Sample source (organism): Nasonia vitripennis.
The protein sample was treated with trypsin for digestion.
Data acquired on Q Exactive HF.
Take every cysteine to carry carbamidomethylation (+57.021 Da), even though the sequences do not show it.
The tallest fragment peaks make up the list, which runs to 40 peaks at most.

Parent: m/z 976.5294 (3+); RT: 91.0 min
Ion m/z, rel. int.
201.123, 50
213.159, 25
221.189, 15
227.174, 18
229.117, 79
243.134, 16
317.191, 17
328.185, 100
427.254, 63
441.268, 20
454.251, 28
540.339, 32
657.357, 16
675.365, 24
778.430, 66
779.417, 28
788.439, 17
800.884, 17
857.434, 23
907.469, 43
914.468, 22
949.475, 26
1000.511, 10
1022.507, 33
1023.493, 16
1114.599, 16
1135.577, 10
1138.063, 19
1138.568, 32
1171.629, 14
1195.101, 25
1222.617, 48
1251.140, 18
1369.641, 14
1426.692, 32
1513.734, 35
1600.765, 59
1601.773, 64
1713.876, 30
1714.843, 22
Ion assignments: 317.191: y3, 454.251: y4, 778.430: y7, 907.469: y8, 1022.507: y9, 1135.577: y10, 1222.617: y11, 1426.692: y13, 1513.734: y14, 1600.765: y15, 800.884: y15^2+, 1713.876: y16, 857.434: y16^2+, 949.475: y18^2+, 1138.063: y21^2+, 1251.140: y23^2+, 229.117: b2, 328.185: b3, 427.254: b4, 540.339: b5, 201.123: a2, 213.159: int LV, 227.174: int LL, 1138.568: y21^2+ isotope, 1601.773: y15 isotope
Peptide call: DLVVLLFETALLSSGFSLDEPQVHAAR
Confidence: 0.90
Modified residues: none; Elemental formula: C133H211N33O41; Mass error: +7.6 ppm; Explained intensity: 78%; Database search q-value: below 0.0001; Measured neutral mass: 2926.566 Da; Residues whose order the peaks leave open: D1-L2, F7-T9, A10-L11, G15-F16, P21-V23, A25-R27